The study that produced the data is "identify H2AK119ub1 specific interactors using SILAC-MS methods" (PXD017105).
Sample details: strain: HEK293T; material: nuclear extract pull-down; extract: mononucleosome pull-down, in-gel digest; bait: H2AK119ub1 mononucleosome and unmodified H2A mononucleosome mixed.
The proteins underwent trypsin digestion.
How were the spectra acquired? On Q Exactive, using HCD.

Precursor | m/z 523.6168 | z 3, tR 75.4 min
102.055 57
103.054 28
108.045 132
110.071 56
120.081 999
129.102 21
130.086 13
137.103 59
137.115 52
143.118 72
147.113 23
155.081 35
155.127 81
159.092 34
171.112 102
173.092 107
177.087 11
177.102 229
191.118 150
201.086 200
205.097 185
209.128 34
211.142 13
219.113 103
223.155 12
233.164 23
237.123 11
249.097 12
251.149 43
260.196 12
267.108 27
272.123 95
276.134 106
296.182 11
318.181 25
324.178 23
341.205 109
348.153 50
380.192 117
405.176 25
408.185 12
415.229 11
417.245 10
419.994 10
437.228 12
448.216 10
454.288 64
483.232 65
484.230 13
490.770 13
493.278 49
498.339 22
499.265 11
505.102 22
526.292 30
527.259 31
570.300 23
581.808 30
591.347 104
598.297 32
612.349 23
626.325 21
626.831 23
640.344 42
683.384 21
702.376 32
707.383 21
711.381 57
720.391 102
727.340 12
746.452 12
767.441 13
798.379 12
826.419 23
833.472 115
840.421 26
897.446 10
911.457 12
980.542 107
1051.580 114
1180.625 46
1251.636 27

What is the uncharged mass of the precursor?
1567.829 Da, obtained as 3 × (m/z − 1.00728).

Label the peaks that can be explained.
y1 +K(+8.01) (155.127) | y2 +W (341.205) | y3 +L (454.288) | y4 +H (591.347) | y4 2+ (296.182) | y5 +E (720.391) | y6 +L (833.472) | y6 2+ (417.245) | y7 +F (980.542) | y7 2+ (490.770) | y8 +A (1051.580) | y8 2+ (526.292) | y9 +E (1180.625) | y10 2+ +A (626.325) | b2 +LG (171.112) | b3 +F (318.181) | y1-H2O (137.115) | y2-NH3 (324.178) | y5-H2O (702.376) | y9-H2O 2+ (581.808) | a2 (143.118) | int(AE-CO) (173.092) | int(GF-CO) (177.102) | int(FA-CO) (191.118) | int(AE) (201.086) | int(GF) (205.097) | int(FA) (219.113) | int(HL-CO) (223.155) | int(EH-H2O) (249.097) | int(HL) (251.149) | int(EH) (267.108) | int(AEA) (272.123) | int(GFA) (276.134) | int(FAE) (348.153) | int(LEH) (380.192) | int(GFAE) (405.176) | int(HLW) (437.228) | int(LEHL) (493.278) | int(FLEH) (527.259) | E immonium (102.055) | H immonium (110.071) | F immonium (120.081) | W immonium (159.092) | y10 2+ isotope (626.831)

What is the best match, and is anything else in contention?
LGFAEAFLEHLWK(+8.01)
Posterior probability: 99%

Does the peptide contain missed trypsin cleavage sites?
The peptide contains none.

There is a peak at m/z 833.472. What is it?
The ion at m/z 833.472 is y6, corresponding to the last 6 residues (LEHLWK), charge 1+.

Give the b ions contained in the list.
b2 and b3.